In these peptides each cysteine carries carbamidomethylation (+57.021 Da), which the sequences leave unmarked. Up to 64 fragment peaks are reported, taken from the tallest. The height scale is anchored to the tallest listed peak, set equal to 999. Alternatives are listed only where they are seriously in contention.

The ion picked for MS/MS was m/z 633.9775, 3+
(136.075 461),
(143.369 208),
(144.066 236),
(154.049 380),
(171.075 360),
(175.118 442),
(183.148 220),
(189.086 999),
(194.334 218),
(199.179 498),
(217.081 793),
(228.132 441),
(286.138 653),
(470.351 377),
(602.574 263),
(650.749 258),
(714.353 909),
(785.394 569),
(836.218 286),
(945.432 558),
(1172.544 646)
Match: SEDGILLGGLCAPEHGFK
ID confidence: high
PTMs: only the fixed ones
Monoisotopic mass: 1898.9196 Da
Share of listed intensity explained: 51%
Cleavages seen: 4 of 17
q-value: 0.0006
Protein: Uncharacterized protein (NITMOv2_2498, A0A0K2GD89)
Residues: 75-92
Protein's organism: Nitrospira moscoviensis
Measured neutral mass: 1898.911 Da
Stretches of unproven order: S1-E2, D3-L7, G9-A12, P13-K18
Matched peaks:
(136.075 461) = unknown,
(143.369 208) = unknown,
(144.066 236) = unknown,
(154.049 380) = unknown,
(171.075 360) = unknown,
(175.118 442) = unknown,
(183.148 220) = unknown,
(189.086 999) = a2,
(194.334 218) = unknown,
(199.179 498) = unknown,
(217.081 793) = b2,
(228.132 441) = int. LGG,
(286.138 653) = int. DGI,
(470.351 377) = unknown,
(602.574 263) = unknown,
(650.749 258) = unknown,
(714.353 909) = y6,
(785.394 569) = b8,
(836.218 286) = unknown,
(945.432 558) = unknown,
(1172.544 646) = y11

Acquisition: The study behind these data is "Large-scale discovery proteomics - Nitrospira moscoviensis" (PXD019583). Derived from Nitrospira moscoviensis. Conditions of this sample: run type: fraction series; strain: M-1; genome: NZ_CP011801.1; material: cells; medium: NOB mineral salts medium with nitrite; setting: membrane bioreactor, steady state; extract: soluble protein fraction, high pH reversed-phase fractionated; fraction: high pH fraction 5. The digesting enzyme was trypsin. MS/MS acquired on Q Exactive.